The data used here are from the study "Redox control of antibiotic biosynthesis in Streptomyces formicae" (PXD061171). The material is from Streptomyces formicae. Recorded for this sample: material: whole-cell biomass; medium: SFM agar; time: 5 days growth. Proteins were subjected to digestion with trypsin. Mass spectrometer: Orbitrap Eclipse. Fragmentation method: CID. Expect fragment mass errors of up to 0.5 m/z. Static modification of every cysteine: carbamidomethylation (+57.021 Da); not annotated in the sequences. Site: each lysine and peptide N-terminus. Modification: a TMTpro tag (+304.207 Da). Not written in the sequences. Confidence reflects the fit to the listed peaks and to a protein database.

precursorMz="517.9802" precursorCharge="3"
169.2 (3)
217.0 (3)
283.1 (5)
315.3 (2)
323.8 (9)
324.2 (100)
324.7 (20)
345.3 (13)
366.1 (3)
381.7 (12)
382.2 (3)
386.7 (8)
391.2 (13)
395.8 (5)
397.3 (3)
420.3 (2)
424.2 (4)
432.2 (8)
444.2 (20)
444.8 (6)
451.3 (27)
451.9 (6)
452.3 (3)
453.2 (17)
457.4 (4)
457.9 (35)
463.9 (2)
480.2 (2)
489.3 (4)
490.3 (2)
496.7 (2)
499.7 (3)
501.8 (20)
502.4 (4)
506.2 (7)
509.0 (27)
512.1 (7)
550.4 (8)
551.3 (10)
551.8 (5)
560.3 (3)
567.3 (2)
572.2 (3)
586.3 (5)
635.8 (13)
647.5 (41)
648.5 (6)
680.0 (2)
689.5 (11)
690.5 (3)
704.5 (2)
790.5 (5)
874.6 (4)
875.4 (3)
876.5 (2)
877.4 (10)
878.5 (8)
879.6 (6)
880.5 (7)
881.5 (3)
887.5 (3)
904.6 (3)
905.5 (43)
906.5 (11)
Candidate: AIAETDPVK - 99%
Monoisotopic mass: 1550.9165 Da | Precursor mass error: +1.5 ppm | Matched intensity: 58% | Organism: Streptomyces formicae | Neutral mass: 1550.919 Da
Matched peaks:
  324.2 y3 2+
  345.3 b4 2+
  381.7 y4 2+
  386.7 b5-H2O 2+
  395.8 b5 2+
  444.2 b6-H2O 2+
  451.3 y1
  453.2 b6 2+
  489.3 b2
  501.8 b7 2+
  550.4 y2
  551.3 b8 2+
  560.3 b3
  647.5 y3
  648.5 y3 iso1
  689.5 b4
  690.5 b4 iso1
  790.5 b5
  887.5 b6-H2O
  905.5 b6
  906.5 b6 iso1